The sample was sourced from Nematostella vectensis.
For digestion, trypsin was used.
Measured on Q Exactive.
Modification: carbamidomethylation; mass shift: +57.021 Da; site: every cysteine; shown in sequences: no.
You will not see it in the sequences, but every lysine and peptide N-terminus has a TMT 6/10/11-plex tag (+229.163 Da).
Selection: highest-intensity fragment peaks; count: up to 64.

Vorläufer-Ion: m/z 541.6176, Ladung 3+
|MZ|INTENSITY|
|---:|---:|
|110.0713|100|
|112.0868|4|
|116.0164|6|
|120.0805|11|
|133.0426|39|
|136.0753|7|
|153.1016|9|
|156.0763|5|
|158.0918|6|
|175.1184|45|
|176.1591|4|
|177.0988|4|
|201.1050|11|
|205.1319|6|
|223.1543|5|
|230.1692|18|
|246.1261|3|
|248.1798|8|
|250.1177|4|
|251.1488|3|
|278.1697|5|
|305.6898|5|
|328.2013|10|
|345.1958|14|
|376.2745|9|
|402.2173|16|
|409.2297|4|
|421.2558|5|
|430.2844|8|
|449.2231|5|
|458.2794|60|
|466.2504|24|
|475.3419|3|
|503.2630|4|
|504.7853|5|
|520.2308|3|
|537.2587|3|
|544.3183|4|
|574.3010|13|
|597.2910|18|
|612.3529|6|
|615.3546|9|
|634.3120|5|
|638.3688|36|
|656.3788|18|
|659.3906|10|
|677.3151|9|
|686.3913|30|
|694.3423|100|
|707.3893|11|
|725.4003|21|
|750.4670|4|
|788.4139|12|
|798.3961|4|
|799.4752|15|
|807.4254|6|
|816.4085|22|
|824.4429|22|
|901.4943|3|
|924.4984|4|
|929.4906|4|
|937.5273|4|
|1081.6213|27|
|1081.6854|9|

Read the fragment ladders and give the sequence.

Precursor (3+) at m/z 541.6176: neutral mass 1621.831 Da.

y ions read from the C-terminal end; the starting point is water plus a proton (19.018):
y1 175.1184: +156.1006 = R
y3 409.2297: +234.1113 = a gap that fits A + Y, or F + S, or H + P (order open)
y4 466.2504: +57.0207 = G
y5 597.2910: +131.0406 = M
y6 694.3423: +97.0513 = P
y7 807.4254: +113.0831 = L/I
MH+ minus the last y ion: 815.41 = a gap, left open

Starting from a proton (1.007), the b series reads from the N-terminus:
b1 345.1958: +344.1885 = D with the terminal +229.16
b2 458.2794: +113.0836 = L/I
b4 656.3788: +198.0994 = a gap that fits P + T (order open)
b5 816.4085: +160.0297 = C(+57.02)
b6 929.4906: +113.0821 = L/I

The steps fix DL[198.0994 Da]CLPMG[234.1113 Da]R, where a mass stands for residues that they leave open. Any L could be I.

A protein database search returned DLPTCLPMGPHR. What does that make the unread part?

198.0994 Da is PT, whose residues add up to 198.100.
234.1113 Da is PH, whose residues add up to 234.112.
Peptide mass: 1621.827 Da (calculated).

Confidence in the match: 99%
Identified fragments: y1+ = 175.1184, y3+ = 409.2297, y4+ = 466.2504, y5+ = 597.2910, y6+ = 694.3423, y7+ = 807.4254, b1+ = 345.1958, b2+ = 458.2794, b4+ = 656.3788, b5+ = 816.4085, b6+ = 929.4906, y1-NH3+ = 158.0918, y4-NH3+ = 449.2231, y6-NH3+ = 677.3151, b4-H2O+ = 638.3688, b5-H2O+ = 798.3961, a2+ = 430.2844, a5+ = 788.4139, a6+ = 901.4943, PMGPH internal = 520.2308, imm H = 110.0713, imm R-NH3 = 112.0868, imm C(cam) = 133.0426, tag ion = 230.1692